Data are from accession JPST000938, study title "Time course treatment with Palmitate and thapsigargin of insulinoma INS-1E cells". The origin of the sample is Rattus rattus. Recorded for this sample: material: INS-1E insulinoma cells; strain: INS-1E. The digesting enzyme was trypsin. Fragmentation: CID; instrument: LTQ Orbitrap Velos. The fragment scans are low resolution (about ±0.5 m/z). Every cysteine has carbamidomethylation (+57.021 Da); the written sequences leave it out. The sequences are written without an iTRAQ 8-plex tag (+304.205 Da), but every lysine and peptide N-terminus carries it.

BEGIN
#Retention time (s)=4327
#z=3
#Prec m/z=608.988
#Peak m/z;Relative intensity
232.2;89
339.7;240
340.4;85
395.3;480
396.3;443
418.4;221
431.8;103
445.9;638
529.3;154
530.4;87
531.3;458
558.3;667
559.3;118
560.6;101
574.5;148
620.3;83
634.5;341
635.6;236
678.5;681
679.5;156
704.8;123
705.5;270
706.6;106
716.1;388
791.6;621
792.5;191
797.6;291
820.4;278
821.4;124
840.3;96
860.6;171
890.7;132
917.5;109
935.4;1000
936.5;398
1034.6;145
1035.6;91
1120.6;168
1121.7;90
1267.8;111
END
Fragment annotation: y2 = 232.2, y3 = 395.3, b1 = 418.4, b5++ = 445.9, b2 = 531.3, y4 = 558.3, y4 isotope = 559.3, y9++ = 574.5, b8++ = 634.5, b3 = 678.5, b3 isotope = 679.5, y11++ = 704.8, y5 = 705.5, y5 isotope = 706.6, b9++ = 716.1, b4 = 791.6, b4 isotope = 792.5, b10++ = 797.6, y6 = 820.4, y6 isotope = 821.4, b5 = 890.7, y7 = 935.4, y7 isotope = 936.5, y8 = 1034.6, y8 isotope = 1035.6, b7 = 1120.6, b7 isotope = 1121.7, b8 = 1267.8
Sequence: LIM[Oxidation]LVDDFYYGR
Estimated confidence: firm
Modifications: oxidation on M3; Molecular formula: C78[13C]7H129N18[15N]O23S; Backbone bonds with an ion: 10 of 11; Protein match: Pogo transposable element derived with ZNF domain (Pogz, A0ABK0LDR4); Neutral mass: 1823.942 Da; Order not fixed by the main ion series: G11-R12